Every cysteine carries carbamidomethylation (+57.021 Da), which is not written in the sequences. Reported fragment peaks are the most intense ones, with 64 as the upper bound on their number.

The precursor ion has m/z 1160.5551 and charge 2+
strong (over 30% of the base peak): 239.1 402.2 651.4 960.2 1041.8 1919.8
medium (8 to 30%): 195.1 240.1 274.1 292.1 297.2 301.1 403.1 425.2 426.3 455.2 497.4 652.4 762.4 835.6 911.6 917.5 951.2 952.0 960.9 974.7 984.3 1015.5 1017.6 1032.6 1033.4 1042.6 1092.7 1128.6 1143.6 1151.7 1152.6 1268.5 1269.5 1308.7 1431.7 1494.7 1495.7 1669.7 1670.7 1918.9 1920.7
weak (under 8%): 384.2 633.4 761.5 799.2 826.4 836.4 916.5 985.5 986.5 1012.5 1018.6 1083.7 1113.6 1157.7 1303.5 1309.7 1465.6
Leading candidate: THYPAQQGEYQTHQPVYHK(+8)
Reliability: near certain
Alternative assignments: nothing close
Elemental formula: C98[13C]6H146N28[15N]2O31
Intensity explained: 68%
Observed mass: 2319.096 Da
Residues whose order the peaks leave open: T1-H2, A5-Q7, G8-E9, Y10-Q11, H13-Q14, P15-V16
Fragment assignments: 239.1 = b2, 274.1 = y2-H2O, 292.1 = y2, 384.2 = b3-H2O, 402.2 = b3, 403.1 = b3 M+1, 455.2 = y3, 633.4 = y5-H2O, 651.4 = y5, 652.4 = y5 M+1, 761.5 = y6-H2O, 762.4 = y6-NH3, 826.4 = b7, 835.6 = b14(2+), 911.6 = y15(2+), 916.5 = y7, 960.2 = y16(2+), 1012.5 = b9, 1017.6 = y8, 1018.6 = y8 M+1, 1032.6 = y17-H2O(2+), 1041.8 = y17(2+), 1083.7 = b18(2+), 1128.6 = y9-NH3, 1151.7 = prec-H2O(2+), 1157.7 = b10-H2O, 1303.5 = b11, 1308.7 = y10, 1309.7 = y10 M+1, 1494.7 = y12, 1495.7 = y12 M+1, 1669.7 = b14, 1670.7 = b14 M+1, 1918.9 = y16, 1919.8 = y16 M+1

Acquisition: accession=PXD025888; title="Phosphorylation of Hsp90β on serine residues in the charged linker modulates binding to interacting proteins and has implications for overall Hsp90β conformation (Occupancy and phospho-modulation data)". Source organism: Homo sapiens. Spectra from Orbitrap Fusion. Expect fragment mass errors of up to 0.5 m/z.